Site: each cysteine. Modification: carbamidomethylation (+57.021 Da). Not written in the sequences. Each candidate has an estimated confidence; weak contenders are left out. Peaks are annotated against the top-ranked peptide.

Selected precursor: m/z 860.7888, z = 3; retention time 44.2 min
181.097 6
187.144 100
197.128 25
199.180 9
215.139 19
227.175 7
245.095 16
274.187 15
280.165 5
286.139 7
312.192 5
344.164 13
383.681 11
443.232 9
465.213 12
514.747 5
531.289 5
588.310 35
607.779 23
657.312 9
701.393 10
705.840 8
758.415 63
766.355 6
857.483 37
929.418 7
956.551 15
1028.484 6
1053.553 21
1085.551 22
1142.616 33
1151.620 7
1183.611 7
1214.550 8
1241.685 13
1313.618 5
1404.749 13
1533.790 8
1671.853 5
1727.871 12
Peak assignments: y2 = 274.19; y4 = 531.29; y5 = 588.31; y6 = 701.39; y7 = 758.42; y8 = 857.48; y9 = 956.55; y11 = 1142.62; y12 = 1241.69; y13 = 1404.75; y14 = 1533.79; y16 = 1727.87; y20(2+) = 1085.55; y22(2+) = 1183.61; b2 = 215.14; b3 = 312.19; y20-64(2+) = 1053.55; y22-64(2+) = 1151.62; b2-18 = 197.13; a2 = 187.14; internal PM(ox) = 245.10; internal VGE = 286.14; internal VPM(ox) = 344.16; internal VPM(ox)V = 443.23
Peptide call: TIPVPM(ox)VVGHEYVGEVVGIGQEVR (99%)
Modifications: oxidation on M6; Formula: C115H186N30O35S; Calculated monoisotopic mass: 2579.3418 Da; Explained intensity: 79%; Bonds covered: 15 of 23; Protein: L-threonine 3-dehydrogenase (tdh, B6ESA4); Residues: 56-79; Observed mass: 2579.345 Da; Order not fixed by the main ion series: T1-I2, P5-V8, G9-H10, G14-E15, Q21-E22, V23-R24

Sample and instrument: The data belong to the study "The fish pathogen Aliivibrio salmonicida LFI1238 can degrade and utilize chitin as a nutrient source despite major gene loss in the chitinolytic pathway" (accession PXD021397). Sample source (organism): Aliivibrio salmonicida LFI1238. The sample: strain: LFI1238; medium: minimal medium with 1% beta-chitin as sole carbon source; time: mid-exponential phase. The enzyme used for digestion was trypsin. The peptide ions were fragmented by HCD; the mass spectrometer was Q Exactive.